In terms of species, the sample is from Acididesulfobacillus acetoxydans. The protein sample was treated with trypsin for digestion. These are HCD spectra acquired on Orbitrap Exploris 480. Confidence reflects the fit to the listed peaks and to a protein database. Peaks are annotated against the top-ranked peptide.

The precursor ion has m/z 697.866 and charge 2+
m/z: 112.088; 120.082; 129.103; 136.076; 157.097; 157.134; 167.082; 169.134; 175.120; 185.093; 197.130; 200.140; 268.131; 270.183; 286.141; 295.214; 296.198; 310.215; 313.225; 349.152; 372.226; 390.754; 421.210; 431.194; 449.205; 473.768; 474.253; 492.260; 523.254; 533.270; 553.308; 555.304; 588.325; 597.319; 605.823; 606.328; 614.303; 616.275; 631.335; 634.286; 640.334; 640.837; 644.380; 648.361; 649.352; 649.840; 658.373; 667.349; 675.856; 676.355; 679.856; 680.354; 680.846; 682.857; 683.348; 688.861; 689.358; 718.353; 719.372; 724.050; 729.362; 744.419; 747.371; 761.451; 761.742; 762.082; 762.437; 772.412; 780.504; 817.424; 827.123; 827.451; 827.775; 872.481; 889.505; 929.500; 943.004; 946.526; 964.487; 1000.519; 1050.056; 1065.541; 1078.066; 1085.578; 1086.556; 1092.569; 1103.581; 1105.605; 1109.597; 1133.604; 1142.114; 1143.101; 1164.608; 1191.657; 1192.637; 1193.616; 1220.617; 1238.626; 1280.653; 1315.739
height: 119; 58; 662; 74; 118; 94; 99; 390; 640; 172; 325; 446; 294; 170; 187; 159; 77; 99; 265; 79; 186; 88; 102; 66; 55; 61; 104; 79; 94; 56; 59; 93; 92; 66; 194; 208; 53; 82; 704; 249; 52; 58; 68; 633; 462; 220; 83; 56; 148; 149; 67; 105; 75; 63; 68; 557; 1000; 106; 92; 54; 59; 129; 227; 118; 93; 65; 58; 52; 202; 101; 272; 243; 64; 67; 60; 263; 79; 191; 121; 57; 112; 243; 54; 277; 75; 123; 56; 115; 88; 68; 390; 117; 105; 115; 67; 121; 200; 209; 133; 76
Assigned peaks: 175.120 y1 +R | 648.361 y5 | 761.451 y6 +I | 889.505 y7 +Q | 946.526 y8 +G | 473.768 y8++ | 1109.597 y9 +Y | 555.304 y9++ | 605.823 y10++ +T | 185.093 b2 +PS | 286.141 b3 +T | 449.205 b4 +Y | 634.286 b6 +GQ | 747.371 b7 +I | 1220.617 b11 | 631.335 y5-NH3 | 744.419 y6-NH3 | 872.481 y7-NH3 | 929.500 y8-NH3 | 1092.569 y9-NH3 | 1192.637 y10-H2O | 1193.616 y10-NH3 | 1280.653 y11-NH3 | 640.334 y11-H2O++ | 167.082 b2-H2O | 268.131 b3-H2O | 431.194 b4-H2O | 616.275 b6-H2O | 729.362 b7-H2O | 157.097 a2 | 421.210 a4 | 719.372 a7 | 688.861 precursor-H2O++ | 689.358 precursor-NH3++ | 349.152 int. YGQ | 112.088 imm(R-NH3) | 136.076 imm(Y) | 606.328 y10++ isotope | 640.837 y11-H2O++ isotope
First choice: PSTYGQIPGYRR, near certain
Bond coverage: 7 of 11
From protein: Uncharacterized protein (DEACI_1604, A0A8S0WXG5)
Location: 214-225
Protein's organism: Acididesulfobacillus acetoxydans
Specificity: one end was not made by the enzyme